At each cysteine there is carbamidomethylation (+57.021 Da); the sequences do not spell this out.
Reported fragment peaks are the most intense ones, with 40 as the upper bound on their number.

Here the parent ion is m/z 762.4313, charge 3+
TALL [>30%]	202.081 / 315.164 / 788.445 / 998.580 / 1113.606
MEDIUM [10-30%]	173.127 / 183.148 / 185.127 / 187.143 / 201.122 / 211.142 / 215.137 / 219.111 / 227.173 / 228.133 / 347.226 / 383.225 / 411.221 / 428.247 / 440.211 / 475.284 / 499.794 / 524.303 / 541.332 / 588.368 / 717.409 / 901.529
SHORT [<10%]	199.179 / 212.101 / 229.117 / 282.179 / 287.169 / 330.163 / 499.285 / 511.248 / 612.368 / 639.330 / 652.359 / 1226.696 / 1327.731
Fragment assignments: {"internal SI-CO": 173.127, "internal PL-CO": 183.148, "internal LA": 185.127, "internal TL-CO": 187.143, "internal LL-CO": 199.179, "internal SI": 201.122, "b2": 202.081, "internal PL": 211.142, "internal TL": 215.137, "internal AF": 219.111, "internal LL": 227.173, "internal NL": 228.133, "internal LD": 229.117, "internal PLA": 282.179, "a3": 287.169, "b3": 315.164, "internal TLD": 330.163, "y3": 347.226, "b4-NH3": 411.221, "b4": 428.247, "y4": 475.284, "y9^2": 499.794, "b5-NH3": 524.303, "b5": 541.332, "y5": 588.368, "b6": 612.368, "internal PLAELQ": 652.359, "y6": 717.409, "y7": 788.445, "y8": 901.529, "y9": 998.580, "y10": 1113.606, "y11": 1226.696, "y12": 1327.731}
Possible peptides:
  SNLLLAFAGATLDPLAELQSIK (0.99)
Elemental formula: C104H173N25O32; Error: +1.8 ppm; Explained intensity: 93%; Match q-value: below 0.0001; Measured neutral mass: 2284.272 Da

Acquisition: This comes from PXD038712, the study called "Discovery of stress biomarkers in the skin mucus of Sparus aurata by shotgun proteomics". Species: Sparus aurata. Skin mucus diluted, solubilised with DTT/EDTA buffer, cleaned up with a 2D clean-up kit, SP3 preparation, trypsin/LysC digestion; nanoLC C18 (50 cm) on Q Exactive, positive DDA top-10 HCD. Experimental condition: material: skin mucus; treatment: hypoxia. Enzymatic digestion was performed using trypsin. Instrument = Q Exactive.